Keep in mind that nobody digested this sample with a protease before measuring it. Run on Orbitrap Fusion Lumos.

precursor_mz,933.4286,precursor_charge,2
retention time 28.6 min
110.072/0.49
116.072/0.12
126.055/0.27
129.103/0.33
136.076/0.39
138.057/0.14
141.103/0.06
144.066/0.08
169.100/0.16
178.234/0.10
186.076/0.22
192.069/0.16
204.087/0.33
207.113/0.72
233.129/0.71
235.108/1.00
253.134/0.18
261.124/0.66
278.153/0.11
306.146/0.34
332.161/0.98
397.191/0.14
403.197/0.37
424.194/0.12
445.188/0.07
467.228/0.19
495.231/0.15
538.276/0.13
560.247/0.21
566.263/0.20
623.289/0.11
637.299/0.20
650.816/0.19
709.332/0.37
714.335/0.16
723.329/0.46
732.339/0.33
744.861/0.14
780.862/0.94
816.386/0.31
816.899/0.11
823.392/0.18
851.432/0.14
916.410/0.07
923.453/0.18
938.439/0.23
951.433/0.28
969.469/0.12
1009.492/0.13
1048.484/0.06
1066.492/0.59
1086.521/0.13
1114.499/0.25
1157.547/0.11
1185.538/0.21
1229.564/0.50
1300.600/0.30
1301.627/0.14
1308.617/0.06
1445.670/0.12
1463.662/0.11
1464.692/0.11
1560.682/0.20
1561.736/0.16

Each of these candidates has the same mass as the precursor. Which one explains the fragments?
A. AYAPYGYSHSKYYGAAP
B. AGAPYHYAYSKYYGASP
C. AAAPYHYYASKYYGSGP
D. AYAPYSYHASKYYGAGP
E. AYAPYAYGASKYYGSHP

E, that is, AYAPYAYGASKYYGSHP.

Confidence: confident
Annotation:
110.072  imm H
116.072  y1
136.076  imm Y
141.103  int AP-CO
169.100  int AP
207.113  a2
233.129  int PY-CO
235.108  b2
253.134  y2
261.124  int PY
278.153  a3
306.146  b3
332.161  int YAP
397.191  y4
403.197  b4
445.188  int YGSH
560.247  y5
566.263  b5
637.299  b6
723.329  y13-H2O++
732.339  y13++
780.862  y14++
816.386  y15++
938.439  y8
1009.492  y9
1048.484  y10-H2O
1066.492  y10
1229.564  y11
1300.600  y12
1445.670  y13-H2O
1463.662  y13
1560.682  y14